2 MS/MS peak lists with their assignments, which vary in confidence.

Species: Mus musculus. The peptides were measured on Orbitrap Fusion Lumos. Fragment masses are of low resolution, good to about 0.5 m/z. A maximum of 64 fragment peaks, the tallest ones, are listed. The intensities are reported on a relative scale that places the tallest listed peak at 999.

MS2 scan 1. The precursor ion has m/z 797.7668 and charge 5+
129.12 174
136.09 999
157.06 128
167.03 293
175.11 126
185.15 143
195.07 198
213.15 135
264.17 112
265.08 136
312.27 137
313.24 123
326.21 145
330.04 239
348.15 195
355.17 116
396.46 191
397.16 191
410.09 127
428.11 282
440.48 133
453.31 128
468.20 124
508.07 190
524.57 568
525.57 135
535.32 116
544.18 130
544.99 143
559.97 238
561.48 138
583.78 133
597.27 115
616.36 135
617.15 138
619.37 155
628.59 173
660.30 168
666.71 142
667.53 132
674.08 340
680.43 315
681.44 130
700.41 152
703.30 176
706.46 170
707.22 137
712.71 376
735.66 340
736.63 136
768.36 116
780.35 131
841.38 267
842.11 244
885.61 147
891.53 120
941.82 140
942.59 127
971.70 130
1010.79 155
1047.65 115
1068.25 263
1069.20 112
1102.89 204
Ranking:
  IAKT[Phospho]PS[Phospho]PPEEPS[Phospho]PLPSPTAS[Phospho]PNHTLAPASPAPVRPR [long shot]
  IAKT[Phospho]PS[Phospho]PPEEPSPLPS[Phospho]PTAS[Phospho]PNHTLAPASPAPVRPR [long shot]
  IAKTPS[Phospho]PPEEPS[Phospho]PLPS[Phospho]PTAS[Phospho]PNHTLAPASPAPVRPR [long shot]
  IAKT[Phospho]PS[Phospho]PPEEPS[Phospho]PLPS[Phospho]PTASPNHTLAPASPAPVRPR [long shot]
Precursor neutral mass: 3983.798 Da
Assignments for the first candidate: {"167.03": "b2-H2O", "175.11": "y1", "185.15": "b2", "440.48": "y8^2+", "524.57": "y10^2+", "559.97": "y11^2+", "660.30": "b6-H3PO4", "674.08": "y19^3+ or y20-H3PO4^3+", "735.66": "y21^3+ or y14^2+", "891.53": "b15^2+", "1010.79": "y19^2+", "1047.65": "y10", "1102.89": "y21^2+"}

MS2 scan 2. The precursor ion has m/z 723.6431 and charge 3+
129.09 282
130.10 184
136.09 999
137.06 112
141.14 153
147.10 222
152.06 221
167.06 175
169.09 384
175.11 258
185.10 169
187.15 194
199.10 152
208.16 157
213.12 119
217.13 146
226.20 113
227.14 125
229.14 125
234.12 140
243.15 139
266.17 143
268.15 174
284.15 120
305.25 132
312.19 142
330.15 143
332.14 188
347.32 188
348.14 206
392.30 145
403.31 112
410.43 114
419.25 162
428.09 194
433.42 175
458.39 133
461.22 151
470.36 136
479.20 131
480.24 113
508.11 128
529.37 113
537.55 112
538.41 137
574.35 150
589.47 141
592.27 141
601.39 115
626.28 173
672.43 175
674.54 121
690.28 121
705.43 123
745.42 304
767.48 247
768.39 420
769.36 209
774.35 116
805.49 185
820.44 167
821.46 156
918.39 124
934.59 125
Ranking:
  S[Phospho]HNASIIDMGEESENQLSK [likely]
  SHNAS[Phospho]IIDMGEESENQLSK [long shot]
Precursor neutral mass: 2167.907 Da
Assignments for the first candidate: {"147.10": "y1", "234.12": "y2", "305.25": "b2", "347.32": "y3", "392.30": "b4-H3PO4", "419.25": "b3", "479.20": "b5-H3PO4", "589.47": "y5", "592.27": "b6-H3PO4", "626.28": "y11^2+", "690.28": "b6", "705.43": "b7-H3PO4", "805.49": "y7", "820.44": "b8-H3PO4", "918.39": "b8", "934.59": "y8"}